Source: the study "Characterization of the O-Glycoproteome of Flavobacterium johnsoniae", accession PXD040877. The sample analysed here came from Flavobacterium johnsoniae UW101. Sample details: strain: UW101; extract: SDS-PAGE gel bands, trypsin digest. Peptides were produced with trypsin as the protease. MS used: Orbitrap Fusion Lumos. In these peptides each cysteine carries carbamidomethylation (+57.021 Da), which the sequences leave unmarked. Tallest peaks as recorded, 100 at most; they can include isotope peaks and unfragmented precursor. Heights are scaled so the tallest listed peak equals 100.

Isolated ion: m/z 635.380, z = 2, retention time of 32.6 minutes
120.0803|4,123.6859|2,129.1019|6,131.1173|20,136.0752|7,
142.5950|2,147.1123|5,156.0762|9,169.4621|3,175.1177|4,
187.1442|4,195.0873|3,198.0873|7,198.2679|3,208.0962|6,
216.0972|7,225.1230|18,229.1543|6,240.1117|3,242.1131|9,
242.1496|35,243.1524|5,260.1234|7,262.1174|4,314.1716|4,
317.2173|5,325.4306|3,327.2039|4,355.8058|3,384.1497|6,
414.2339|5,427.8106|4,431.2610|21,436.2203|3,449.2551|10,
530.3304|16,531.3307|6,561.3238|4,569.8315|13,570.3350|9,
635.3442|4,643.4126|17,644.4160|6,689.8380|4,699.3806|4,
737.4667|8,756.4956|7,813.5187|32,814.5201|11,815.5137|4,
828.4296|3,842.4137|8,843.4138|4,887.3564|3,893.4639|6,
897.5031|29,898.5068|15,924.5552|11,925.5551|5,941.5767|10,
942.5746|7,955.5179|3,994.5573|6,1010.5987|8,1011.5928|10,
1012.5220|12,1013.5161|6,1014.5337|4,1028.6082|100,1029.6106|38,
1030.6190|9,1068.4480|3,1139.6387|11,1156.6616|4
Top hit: IQSQGLLVNGLK
Assignment confidence: 99%
Mods: none; Bond coverage: 10 of 11; Source protein: YD repeat protein (Fjoh_0606, A5FMC0); Protein positions: 1367-1378; Species: Flavobacterium johnsoniae; Precursor neutral mass: 1268.745 Da; Stretches of unproven order: G10-L11
Peak labels: 129.10 y_1-H2O+, 147.11 y_1+, 198.09 internal-QS-H2O, 216.10 internal-QS, 225.12 b_2-NH3+, 242.15 b_2+, 243.15 b_2+ isotope, 317.22 y_3+, 327.20 internal-LVN, 414.23 y_4-NH3+, 431.26 y_4+, 530.33 y_5+, 531.33 y_5+ isotope, 569.83 y_11-H2O++, 570.34 y_11-H2O++ isotope, 643.41 y_6+, 644.42 y_6+ isotope, 756.50 y_7+, 813.52 y_8+, 814.52 y_8+ isotope, 924.56 y_9-NH3+, 925.56 y_9-NH3+ isotope, 941.58 y_9+, 942.57 y_9+ isotope, 1010.60 y_10-H2O+, 1028.61 y_10+, 1029.61 y_10+ isotope, 1030.62 y_10+ 2nd isotope, 1139.64 y_11-NH3+, 1156.66 y_11+